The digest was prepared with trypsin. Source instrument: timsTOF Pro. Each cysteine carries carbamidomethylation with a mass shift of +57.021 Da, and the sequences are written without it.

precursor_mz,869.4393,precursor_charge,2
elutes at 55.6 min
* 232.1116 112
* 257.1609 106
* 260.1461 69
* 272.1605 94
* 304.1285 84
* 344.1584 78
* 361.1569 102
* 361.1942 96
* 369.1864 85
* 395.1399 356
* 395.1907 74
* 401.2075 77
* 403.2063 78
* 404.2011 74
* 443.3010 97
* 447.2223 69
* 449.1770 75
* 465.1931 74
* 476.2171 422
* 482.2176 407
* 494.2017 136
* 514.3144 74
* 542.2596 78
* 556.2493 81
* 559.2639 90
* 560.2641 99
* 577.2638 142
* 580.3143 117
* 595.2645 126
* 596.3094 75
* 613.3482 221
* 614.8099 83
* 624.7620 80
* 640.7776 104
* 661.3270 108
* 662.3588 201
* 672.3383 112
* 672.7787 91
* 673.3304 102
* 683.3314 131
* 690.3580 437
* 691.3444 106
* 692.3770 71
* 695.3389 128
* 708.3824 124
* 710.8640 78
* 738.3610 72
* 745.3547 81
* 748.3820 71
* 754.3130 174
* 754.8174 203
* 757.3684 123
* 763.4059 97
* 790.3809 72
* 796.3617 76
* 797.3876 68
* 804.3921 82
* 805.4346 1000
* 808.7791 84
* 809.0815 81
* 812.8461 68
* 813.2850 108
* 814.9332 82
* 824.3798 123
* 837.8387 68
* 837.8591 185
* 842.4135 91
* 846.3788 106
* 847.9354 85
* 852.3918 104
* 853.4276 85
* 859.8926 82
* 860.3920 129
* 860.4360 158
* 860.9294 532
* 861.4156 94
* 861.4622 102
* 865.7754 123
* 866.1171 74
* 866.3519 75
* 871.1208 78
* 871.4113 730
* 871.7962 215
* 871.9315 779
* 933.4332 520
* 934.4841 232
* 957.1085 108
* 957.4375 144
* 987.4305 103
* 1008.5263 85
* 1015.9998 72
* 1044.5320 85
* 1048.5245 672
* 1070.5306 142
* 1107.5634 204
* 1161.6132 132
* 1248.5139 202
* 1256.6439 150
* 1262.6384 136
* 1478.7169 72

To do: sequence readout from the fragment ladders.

The precursor at m/z 869.4393, charge 2+, has a neutral mass of 1736.864 Da.

y ladder, read from the C-terminal end, beginning with water plus a proton (19.018):
y 482.2176: +463.1998 = an unread stretch
y 708.3824: +226.1648 = a gap consistent with L/I + L/I
y 805.4346: +97.0522 = P
y 934.4841: +129.0495 = E
y 1048.5245: +114.0404 = N
y 1161.6132: +113.0887 = L/I
y 1478.7169: +317.1037 = maybe M + W; order not shown
Remaining mass between the last y ion and MH+: 259.15 = maybe K + M; order not shown

b-ion series, N-terminus onward, starting at 1.007 (a proton):
b2 260.1461: +259.1388 = maybe K + M; order not shown
b3 361.1942: +101.0481 = T
b4 476.2171: +115.0229 = D
b5 577.2638: +101.0467 = T
b6 690.3580: +113.0942 = L/I
b7 804.3921: +114.0341 = N
b8 933.4332: +129.0411 = E
b 1256.6439: +323.2107 = an unread stretch
From the end of the b ladder to the whole peptide (MH+, less water): 463.22 = an unread stretch

That gives <gap 259.1388>TDTLNEP<gap 226.1648><gap 463.1998>; these steps do not settle the rest. Any L could be I.

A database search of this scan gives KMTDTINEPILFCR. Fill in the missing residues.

259.1388: KM, 259.135 by calculation
226.1648: IL, 226.168 by calculation
463.1998: FC[+57.0215]R, 463.200 by calculation
The whole peptide comes to 1736.859 Da, against 1736.864 measured.

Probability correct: 0.99
Ions assigned:
y3	482.2176
y5	708.3824
y6	805.4346
y7	934.4841
y8	1048.5245
y9	1161.6132
y10	1262.6384
y12	1478.7169
b2	260.1461
b3	361.1942
b4	476.2171
b5	577.2638
b6	690.3580
b7	804.3921
b8	933.4332
b11	1256.6439
y3-NH3	465.1931
b3-NH3	344.1584
b5-H2O	559.2639
b6-H2O	672.3383
b6-NH3	673.3304
p-H2O++	860.4360
p-NH3++	860.9294